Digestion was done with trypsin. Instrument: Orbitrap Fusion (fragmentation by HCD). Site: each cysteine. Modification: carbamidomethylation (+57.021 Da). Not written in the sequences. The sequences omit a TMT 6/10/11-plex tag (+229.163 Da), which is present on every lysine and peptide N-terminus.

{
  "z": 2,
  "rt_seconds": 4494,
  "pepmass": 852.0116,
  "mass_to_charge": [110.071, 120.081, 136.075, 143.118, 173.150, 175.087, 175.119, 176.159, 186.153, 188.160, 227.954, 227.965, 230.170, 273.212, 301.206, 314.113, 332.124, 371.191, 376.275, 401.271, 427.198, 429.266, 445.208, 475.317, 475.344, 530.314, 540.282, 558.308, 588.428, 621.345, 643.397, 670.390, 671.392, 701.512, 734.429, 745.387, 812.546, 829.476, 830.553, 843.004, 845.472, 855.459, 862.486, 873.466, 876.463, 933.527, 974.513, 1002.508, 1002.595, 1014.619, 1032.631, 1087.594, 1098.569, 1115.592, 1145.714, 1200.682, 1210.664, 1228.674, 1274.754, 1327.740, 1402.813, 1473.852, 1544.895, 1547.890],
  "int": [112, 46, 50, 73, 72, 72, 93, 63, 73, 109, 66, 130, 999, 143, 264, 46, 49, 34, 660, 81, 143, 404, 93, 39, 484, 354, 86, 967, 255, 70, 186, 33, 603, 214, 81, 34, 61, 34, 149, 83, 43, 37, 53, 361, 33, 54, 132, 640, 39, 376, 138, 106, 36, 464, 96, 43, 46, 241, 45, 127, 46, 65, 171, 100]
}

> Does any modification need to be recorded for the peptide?
Affirmative: oxidation on W5.

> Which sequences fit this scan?
* AQELW(ox)ELIVK [90%]

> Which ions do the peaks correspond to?
ion	m/z
y(1)	376.275
y(2)	475.344
y(3)	588.428
y(4)	701.512
y(5)	830.553
y(6)	1032.631
y(7)	1145.714
y(8)	1274.754
y(9)	1402.813
b(1)	301.206
b(2)	429.266
b(3)	558.308
b(4)	671.392
b(5)	873.466
b(6)	1002.508
b(7)	1115.592
b(8)	1228.674
b(9)	1327.740
y(5)-H2O	812.546
y(6)-H2O	1014.619
b(5)-H2O	855.459
b(7)-NH3	1098.569
b(8)-H2O	1210.664
a(1)	273.212
a(2)	401.271
a(3)	530.314
a(4)	643.397
a(5)	845.472
a(6)	974.513
a(7)	1087.594
a(8)	1200.682
precursor-H2O(2+)	843.004
W(ox)E-H2O internal	314.113
W(ox)E internal	332.124
QEL internal	371.191
ELW(ox)-H2O internal	427.198
ELW(ox) internal	445.208
cleaved tag	230.170

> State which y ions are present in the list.
y1, y2, y3, y4, y5, y6, y7, y8 and y9.

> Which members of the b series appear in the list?
b1, b2, b3, b4, b5, b6, b7, b8 and b9.